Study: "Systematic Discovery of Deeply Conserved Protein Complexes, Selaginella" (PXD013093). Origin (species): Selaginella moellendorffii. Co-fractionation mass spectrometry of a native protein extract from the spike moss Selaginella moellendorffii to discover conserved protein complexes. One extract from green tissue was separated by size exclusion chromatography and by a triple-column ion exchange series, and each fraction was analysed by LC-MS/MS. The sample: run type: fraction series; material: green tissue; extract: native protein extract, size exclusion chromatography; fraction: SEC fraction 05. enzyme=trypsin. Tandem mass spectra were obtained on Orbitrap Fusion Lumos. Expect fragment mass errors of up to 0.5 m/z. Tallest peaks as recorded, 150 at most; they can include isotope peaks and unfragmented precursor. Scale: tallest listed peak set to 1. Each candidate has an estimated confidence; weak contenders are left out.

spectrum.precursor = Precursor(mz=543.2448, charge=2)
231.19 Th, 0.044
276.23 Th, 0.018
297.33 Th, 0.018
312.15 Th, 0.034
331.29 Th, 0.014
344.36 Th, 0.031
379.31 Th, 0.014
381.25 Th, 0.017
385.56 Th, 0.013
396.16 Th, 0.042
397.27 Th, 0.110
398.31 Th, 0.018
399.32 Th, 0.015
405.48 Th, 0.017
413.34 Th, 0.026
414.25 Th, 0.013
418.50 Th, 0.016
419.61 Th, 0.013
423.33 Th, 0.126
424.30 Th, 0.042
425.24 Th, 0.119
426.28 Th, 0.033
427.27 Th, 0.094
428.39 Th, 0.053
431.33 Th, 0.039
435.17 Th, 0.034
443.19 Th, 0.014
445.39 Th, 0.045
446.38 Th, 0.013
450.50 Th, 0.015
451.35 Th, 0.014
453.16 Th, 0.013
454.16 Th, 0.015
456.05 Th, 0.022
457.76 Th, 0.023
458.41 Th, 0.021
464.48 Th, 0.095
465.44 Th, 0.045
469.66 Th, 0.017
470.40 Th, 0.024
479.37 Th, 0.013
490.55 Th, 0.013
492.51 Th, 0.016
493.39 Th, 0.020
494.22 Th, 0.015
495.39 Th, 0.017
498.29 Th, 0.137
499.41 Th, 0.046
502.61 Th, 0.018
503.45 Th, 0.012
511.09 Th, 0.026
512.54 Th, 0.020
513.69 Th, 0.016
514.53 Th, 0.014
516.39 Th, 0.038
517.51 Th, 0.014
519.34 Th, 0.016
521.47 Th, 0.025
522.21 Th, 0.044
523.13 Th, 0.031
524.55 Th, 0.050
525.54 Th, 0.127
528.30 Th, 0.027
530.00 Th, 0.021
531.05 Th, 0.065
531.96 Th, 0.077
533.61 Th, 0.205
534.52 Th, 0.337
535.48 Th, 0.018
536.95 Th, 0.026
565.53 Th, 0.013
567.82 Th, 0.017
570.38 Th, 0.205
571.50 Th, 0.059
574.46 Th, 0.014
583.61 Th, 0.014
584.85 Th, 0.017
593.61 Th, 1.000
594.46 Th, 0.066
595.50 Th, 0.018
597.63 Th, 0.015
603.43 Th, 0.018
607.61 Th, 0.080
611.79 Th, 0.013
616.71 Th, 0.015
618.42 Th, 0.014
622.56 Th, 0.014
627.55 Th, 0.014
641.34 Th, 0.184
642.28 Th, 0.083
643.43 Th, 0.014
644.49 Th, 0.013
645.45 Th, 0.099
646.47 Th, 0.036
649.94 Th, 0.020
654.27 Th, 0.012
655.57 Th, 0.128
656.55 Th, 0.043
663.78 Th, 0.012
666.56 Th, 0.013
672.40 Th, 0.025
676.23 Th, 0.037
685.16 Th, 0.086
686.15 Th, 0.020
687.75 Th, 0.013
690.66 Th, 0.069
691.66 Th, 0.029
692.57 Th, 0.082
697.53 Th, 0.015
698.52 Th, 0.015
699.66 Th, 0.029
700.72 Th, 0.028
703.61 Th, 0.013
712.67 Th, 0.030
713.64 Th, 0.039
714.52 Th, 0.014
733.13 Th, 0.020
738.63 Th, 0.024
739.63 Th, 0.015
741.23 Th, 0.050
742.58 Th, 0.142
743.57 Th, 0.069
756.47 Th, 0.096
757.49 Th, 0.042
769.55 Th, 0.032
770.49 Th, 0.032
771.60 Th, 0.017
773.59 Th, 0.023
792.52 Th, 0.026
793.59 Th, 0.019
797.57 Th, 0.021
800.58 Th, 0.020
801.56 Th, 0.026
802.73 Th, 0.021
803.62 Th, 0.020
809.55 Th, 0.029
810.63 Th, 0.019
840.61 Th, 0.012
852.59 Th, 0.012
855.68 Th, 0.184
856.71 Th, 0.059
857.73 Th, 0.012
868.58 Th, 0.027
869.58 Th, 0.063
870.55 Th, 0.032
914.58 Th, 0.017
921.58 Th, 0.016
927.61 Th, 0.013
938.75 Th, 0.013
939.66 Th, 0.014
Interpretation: ESLDAFM(ox)EK
Confidence: very high
Calculated mass: 1084.4747 Da; Share of listed intensity explained: 26%; Bonds covered: 5 of 8; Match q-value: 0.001; Measured neutral mass: 1084.475 Da; Residues whose order the peaks leave open: E1-S2, M7-K9
Explained peaks: 423.33: y3; 424.30: y3 13C; 427.27: b4-H2O; 445.39: b4; 446.38: b4 13C; 498.29: b5-H2O; 499.41: b5-H2O 13C; 516.39: b5; 517.51: b5 13C; 534.52: precursor-H2O²⁺; 570.38: y4; 571.50: y4 13C; 641.34: y5; 642.28: y5 13C; 645.45: b6-H2O; 646.47: b6-H2O 13C; 756.47: y6; 757.49: y6 13C; 792.52: b7-H2O; 869.58: y7; 870.55: y7 13C